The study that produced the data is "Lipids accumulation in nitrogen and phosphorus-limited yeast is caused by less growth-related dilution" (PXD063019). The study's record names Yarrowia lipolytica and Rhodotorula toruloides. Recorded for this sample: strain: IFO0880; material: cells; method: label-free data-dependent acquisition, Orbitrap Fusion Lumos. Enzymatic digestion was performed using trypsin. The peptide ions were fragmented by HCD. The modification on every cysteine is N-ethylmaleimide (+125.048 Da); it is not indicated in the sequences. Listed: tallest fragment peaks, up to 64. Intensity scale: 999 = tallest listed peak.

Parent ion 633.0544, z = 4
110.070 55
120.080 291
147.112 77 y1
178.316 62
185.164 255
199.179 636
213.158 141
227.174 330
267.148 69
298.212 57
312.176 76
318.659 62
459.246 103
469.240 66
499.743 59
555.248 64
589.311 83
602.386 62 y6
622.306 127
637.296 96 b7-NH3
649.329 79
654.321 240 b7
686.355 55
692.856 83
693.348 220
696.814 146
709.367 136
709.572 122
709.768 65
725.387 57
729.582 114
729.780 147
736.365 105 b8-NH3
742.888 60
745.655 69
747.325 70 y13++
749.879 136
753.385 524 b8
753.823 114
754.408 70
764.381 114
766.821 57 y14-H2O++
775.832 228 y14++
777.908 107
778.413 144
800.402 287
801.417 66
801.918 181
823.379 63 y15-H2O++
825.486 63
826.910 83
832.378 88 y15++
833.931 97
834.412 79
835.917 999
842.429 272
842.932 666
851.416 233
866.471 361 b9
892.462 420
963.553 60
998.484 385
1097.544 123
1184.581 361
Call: VPQANSGVLLGGDVNCPQLATVAK and an iron(III) ion in place of three protons (+52.911 Da), position not fixed by the fragments
Est. probability: 0.40
Observed mass: 2528.188 Da